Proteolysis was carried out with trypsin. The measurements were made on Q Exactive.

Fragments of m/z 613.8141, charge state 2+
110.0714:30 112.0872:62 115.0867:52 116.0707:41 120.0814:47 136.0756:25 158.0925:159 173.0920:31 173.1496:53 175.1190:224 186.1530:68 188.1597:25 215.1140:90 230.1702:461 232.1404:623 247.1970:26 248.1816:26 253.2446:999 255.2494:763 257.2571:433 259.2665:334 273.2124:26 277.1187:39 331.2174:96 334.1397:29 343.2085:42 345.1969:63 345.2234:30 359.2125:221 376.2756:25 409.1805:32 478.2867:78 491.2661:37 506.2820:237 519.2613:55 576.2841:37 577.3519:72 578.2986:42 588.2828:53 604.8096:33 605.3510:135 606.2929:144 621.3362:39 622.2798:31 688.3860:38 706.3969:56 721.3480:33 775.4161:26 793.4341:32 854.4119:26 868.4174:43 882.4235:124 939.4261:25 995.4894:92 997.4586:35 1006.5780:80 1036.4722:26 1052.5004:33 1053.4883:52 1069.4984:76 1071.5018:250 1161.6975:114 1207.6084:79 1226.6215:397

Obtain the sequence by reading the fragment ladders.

The precursor ion (m/z 613.8141, charge 2+) has a neutral mass of 1225.614 Da.

With water plus a proton (19.018) as the starting point, the y ladder from the C-terminus reads:
y1 175.1190: +156.1012 = R
y2 232.1404: +57.0214 = G
y? 622.2798: +390.1394 = a gap, left open
y? 721.3480: +99.0682 = V
y? 868.4174: +147.0694 = F
From the final y ion to the whole peptide (MH+): 358.20 = E with the terminal +229.16

b ladder, read from the N-terminal end, beginning with a proton (1.007):
b1 359.2125: +358.2052 = E with the terminal +229.16
b2 506.2820: +147.0695 = F
b3 605.3510: +99.0690 = V
b4 706.3969: +101.0459 = T
b5 793.4341: +87.0372 = S
b7 995.4894: +202.0553 = a gap that could be D + S
Between the last b ion and the whole peptide (MH+ - H2O): 213.12 = a gap that could be G + R, or N + V

These singly charged ions give only part of the sequence: [+229.1629]-EFVTS<gap 202.0553>GR.

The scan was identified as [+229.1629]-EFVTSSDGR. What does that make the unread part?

202.0553: SD, 202.059 by calculation
Its calculated mass is 1225.614 Da, and the precursor gives 1225.614.

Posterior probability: 99%
Assigned peaks: {"R-NH3 immonium": 112.0872, "F immonium": 120.0814, "y1-NH3": 158.0925, "y1": 175.1190, "y2-NH3": 215.1140, "intact tag": 230.1702, "y2": 232.1404, "a1": 331.2174, "b1": 359.2125, "a2": 478.2867, "b2": 506.2820, "a3": 577.3519, "prec-H2O^2": 604.8096, "b3": 605.3510, "y6": 622.2798, "b4-H2O": 688.3860, "b4": 706.3969, "y7": 721.3480, "b5-H2O": 775.4161, "b5": 793.4341, "y8": 868.4174, "b7": 995.4894, "prec": 1226.6215}